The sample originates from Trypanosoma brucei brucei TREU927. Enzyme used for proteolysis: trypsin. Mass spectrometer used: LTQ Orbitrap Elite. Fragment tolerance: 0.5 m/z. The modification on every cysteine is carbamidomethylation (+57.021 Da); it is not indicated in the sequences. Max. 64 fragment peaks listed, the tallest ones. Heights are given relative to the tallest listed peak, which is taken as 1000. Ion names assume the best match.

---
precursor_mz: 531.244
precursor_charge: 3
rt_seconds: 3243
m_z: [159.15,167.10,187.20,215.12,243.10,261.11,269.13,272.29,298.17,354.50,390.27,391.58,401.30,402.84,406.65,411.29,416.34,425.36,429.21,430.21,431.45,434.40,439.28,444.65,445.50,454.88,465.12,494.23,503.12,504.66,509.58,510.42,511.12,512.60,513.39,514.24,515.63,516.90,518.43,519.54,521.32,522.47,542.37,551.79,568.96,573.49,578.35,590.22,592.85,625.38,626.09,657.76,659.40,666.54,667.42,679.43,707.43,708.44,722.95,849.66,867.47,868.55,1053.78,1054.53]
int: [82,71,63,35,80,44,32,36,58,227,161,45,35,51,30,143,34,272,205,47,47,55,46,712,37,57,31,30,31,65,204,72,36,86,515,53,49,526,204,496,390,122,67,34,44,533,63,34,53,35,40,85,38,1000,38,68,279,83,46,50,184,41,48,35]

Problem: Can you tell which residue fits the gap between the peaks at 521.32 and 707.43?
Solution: The spacing comes out at 186.11. That corresponds to tryptophan (W), residue mass 186.08.

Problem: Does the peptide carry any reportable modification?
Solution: Negative.

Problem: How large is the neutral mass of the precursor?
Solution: Using (m/z − 1.00728) × 3, the mass is 1590.710 Da.

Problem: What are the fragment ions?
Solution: 390.27 is y3 | 521.32 is y4 | 707.43 is y5 | 354.50 is y5++ | 516.90 is y8++ | 573.49 is y9++ | 666.54 is y10++ | 444.65 is y10+++ | 261.11 is b2 | 187.20 is y2-NH3 | 243.10 is b2-H2O | 429.21 is b3-H2O | 542.37 is b4-H2O | 679.43 is b5-H2O | 867.47 is b7-H2O | 657.76 is y10-H2O++ or y10-NH3++ | 159.15 is imm(W) | 430.21 is b3-H2O isotope | 522.47 is y4 isotope | 708.44 is y5 isotope | 868.55 is b7-H2O isotope

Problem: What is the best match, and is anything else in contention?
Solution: {"EMWLHSTWMWGK": "99%"}

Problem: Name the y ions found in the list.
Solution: y3, y4, y5, y8, y9 and y10.

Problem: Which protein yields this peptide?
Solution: Uncharacterized protein (Tb04.3I12.370, Q583E9), residues 98 to 109.

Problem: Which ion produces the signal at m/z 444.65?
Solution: m/z 444.65: y10+++, the last 10 residues (WLHSTWMWGK), charge 3+.

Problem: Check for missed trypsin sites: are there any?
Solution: None.